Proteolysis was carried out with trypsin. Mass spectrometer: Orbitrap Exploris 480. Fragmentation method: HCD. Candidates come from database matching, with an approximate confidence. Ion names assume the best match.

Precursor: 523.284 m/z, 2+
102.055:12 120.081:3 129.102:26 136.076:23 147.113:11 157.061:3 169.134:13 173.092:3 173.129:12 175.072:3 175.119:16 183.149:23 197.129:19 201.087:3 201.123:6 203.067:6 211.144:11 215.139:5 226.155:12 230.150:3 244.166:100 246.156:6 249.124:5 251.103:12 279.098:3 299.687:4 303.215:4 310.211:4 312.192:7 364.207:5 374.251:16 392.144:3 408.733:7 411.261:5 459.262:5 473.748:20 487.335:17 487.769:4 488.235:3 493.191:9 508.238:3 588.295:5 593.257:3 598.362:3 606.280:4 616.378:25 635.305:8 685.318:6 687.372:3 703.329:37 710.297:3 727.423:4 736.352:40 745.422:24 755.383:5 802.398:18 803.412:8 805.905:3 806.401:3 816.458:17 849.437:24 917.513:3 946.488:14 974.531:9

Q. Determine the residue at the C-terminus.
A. K, that is, lysine.

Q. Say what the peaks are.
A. 147.113 [y1+]; 244.166 [y2+]; 488.235 [y4+]; 635.305 [y5+]; 736.352 [y6+]; 849.437 [y7+]; 946.488 [y8+]; 473.748 [y8++]; 197.129 [b2+]; 310.211 [b3+]; 411.261 [b4+]; 687.372 [b6+]; 802.398 [b7+]; 129.102 [y1-H2O+]; 226.155 [y2-H2O+]; 169.134 [a2+]; 312.192 [int PIT]; 392.144 [int FED]; 459.262 [int PITF]; 493.191 [int TFED]; 703.329 [int PITFED]; 102.055 [imm(E)]; 120.081 [imm(F)]

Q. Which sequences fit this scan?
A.
* VPITFEDPK, probability 99%
Probably co-isolated: LSDYTKDYEGTAEEIAKR, 4+, precursor 523.01. Ions: 175.119 [y1+]; 201.123 [b2+]; 303.215 [y2+]; 374.251 [y3+]; 487.335 [y4+]; 616.378 [y5+]; 745.422 [y6+]; 816.458 [y7+]; 974.531 [y9+]